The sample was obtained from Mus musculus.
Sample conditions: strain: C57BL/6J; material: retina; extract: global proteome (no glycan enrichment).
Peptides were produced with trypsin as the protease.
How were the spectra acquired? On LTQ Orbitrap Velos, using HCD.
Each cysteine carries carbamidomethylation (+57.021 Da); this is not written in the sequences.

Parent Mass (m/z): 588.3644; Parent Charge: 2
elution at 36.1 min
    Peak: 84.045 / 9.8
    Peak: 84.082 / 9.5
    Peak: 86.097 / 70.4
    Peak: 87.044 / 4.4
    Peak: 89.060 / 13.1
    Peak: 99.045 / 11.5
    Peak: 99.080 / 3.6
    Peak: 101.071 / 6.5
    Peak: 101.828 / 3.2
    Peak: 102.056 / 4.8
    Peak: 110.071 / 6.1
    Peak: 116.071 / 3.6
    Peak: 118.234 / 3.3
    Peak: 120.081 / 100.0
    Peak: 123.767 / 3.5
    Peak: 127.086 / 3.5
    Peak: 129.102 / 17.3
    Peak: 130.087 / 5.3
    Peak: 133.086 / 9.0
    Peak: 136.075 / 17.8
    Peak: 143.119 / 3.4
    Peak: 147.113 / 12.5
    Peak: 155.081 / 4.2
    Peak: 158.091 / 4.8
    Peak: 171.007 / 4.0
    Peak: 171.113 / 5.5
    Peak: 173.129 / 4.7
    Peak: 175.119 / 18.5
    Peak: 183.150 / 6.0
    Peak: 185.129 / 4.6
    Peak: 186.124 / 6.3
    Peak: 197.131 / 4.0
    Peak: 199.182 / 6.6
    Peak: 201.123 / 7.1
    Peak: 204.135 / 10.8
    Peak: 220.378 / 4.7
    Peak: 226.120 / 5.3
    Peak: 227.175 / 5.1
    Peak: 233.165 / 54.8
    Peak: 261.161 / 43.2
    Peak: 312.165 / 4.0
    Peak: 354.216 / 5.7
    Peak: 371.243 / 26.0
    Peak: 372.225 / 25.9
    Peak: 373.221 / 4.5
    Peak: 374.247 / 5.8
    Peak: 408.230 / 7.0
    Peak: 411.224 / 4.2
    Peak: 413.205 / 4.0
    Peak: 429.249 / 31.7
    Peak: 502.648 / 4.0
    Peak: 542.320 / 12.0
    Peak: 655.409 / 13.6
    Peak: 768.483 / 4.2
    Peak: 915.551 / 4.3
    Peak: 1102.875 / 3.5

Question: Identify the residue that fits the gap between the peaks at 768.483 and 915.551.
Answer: The separation is 147.068, consistent with phenylalanine (F) at residue mass 147.068.

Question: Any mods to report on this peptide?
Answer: No reportable modification.

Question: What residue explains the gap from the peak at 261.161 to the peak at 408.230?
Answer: Observed 147.069, residue mass 147.068, matched to phenylalanine (F).

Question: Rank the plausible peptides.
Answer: FLFLLLGPAGK
Confidence in the match: firm

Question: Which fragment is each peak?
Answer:
m/z 84.082: imm. K-NH3
m/z 86.097: imm. L/I
m/z 120.081: imm. F
m/z 127.086: int. GP-CO
m/z 129.102: y1-H2O
m/z 130.087: y1-NH3
m/z 143.119: int. LG-CO
m/z 147.113: y1
m/z 155.081: int. GP
m/z 171.113: int. LG
m/z 186.124: y2-H2O
m/z 199.182: int. LL-CO
m/z 204.135: y2
m/z 226.120: int. GPA
m/z 227.175: int. LL
m/z 233.165: a2
m/z 261.161: b2
m/z 354.216: y4-H2O
m/z 372.225: y4
m/z 374.247: int. LFL
m/z 408.230: b3
m/z 429.249: y5
m/z 542.320: y6
m/z 655.409: y7
m/z 768.483: y8
m/z 915.551: y9

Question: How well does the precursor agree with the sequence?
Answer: The calculated value is m/z 588.3630, and the resulting error is +2.4 ppm.